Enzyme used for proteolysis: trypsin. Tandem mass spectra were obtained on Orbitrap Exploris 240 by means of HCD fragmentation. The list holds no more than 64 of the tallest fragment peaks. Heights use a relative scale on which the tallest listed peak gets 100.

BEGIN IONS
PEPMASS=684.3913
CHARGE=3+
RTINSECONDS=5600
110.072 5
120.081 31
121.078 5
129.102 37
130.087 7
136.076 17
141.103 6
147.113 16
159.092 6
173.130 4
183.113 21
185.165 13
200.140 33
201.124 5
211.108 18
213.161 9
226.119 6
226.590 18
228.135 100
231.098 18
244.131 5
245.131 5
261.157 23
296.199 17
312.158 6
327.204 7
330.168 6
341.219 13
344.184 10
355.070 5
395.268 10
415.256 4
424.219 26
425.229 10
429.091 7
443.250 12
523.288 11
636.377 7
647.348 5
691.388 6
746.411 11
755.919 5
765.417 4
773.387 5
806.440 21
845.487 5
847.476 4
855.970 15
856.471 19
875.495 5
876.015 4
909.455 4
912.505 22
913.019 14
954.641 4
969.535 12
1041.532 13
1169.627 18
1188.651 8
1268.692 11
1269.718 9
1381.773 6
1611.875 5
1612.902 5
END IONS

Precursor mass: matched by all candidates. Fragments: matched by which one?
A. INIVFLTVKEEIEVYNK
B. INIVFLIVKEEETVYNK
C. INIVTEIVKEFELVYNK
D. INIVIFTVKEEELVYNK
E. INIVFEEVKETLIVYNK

Choice C, INIVTEIVKEFELVYNK. Count the b and y ions that match: 12 for A, 11 for B, 19 for C, 13 for D and 12 for E.

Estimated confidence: very high
Peak identities: 228.135 (b2) | 129.102 (y1-H2O) | 200.140 (a2) | 120.081 (immonium F) | 424.219 (y3) | 261.157 (y2) | 912.505 (y15(2+)) | 806.440 (y13(2+)) | 183.113 (int(VT-H2O)) | 856.471 (y14(2+) iso1) | 231.098 (int(TE)) | 1169.627 (y9) | 211.108 (b2-NH3) | 136.076 (immonium Y) | 147.113 (y1) | 855.970 (y14(2+)) | 341.219 (b3) | 185.165 (int(IV-CO)) | 1041.532 (y8) | 969.535 (y16(2+)) | 443.250 (int(IVTE)) | 523.288 (y4) | 1268.692 (y10) | 344.184 (int(TEI)) | 213.161 (int(IV)) | 1269.718 (b11-NH3) | 636.377 (y5) | 327.204 (int(NIV)) | 130.087 (y1-NH3) | 330.168 (int(VTE)) | 312.158 (int(VTE-H2O)) | 691.388 (y11(2+)) | 1381.773 (y11) | 244.131 (y2-NH3) | 1611.875 (y13) | 201.124 (int(VT)) | 755.919 (y12(2+)) | 173.130 (int(VT-CO)) | 765.417 (y6)